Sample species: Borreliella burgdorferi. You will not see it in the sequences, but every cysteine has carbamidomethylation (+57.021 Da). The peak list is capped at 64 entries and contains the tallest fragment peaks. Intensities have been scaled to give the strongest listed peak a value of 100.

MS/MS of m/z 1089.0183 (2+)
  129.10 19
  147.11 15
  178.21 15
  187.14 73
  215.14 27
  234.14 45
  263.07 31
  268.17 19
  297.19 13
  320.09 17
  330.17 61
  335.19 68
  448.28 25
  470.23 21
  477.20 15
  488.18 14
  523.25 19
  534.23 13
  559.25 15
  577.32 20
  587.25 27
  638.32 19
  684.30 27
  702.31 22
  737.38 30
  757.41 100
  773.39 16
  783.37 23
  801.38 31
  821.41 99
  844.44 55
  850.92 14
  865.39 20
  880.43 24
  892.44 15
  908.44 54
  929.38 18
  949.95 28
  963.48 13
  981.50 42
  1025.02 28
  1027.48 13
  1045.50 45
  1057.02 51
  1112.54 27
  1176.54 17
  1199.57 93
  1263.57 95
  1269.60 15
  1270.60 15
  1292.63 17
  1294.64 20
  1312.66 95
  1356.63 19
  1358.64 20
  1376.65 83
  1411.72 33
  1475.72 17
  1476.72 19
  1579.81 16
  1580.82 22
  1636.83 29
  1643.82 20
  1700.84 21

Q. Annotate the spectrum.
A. 147.11 (y1) | 234.14 (y2) | 335.19 (y3) | 448.28 (y4) | 577.32 (y5) | 821.41 (y7) | 908.44 (y8) | 1045.50 (y9) | 1176.54 (y10) | 1263.57 (y11) | 1376.65 (y12) | 1475.72 (y13) | 1643.82 (y15) | 1700.84 (y16) | 850.92 (y16(2+)) | 215.14 (b2) | 330.17 (b3) | 477.20 (b4) | 534.23 (b5) | 702.31 (b7) | 801.38 (b8) | 1269.60 (b12) | 1356.63 (b13) | 865.39 (b16(2+)) | 129.10 (y1-18) | 757.41 (y7-64) | 844.44 (y8-64) | 981.50 (y9-64) | 1027.48 (y9-18) | 1112.54 (y10-64) | 1199.57 (y11-64) | 1312.66 (y12-64) | 1358.64 (y12-18) | 1411.72 (y13-64) | 1579.81 (y15-64) | 1636.83 (y16-64) | 470.23 (b5-64) | 638.32 (b7-64) | 684.30 (b7-18) | 737.38 (b8-64) | 783.37 (b8-18) | 1292.63 (b13-64) | 187.14 (a2) | 773.39 (a8) | 1057.02 (prec-64(2+)) | 263.07 (int DM[Oxidation]) | 268.17 (int PAV) | 320.09 (int DM[Oxidation]G) | 1270.60 (b12 isotope) | 1476.72 (y13 isotope) | 1580.82 (y15-64 isotope)

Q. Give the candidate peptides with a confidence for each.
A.
* TIDM[Oxidation]GPAVISMHSPM[Oxidation]EITSK | near certain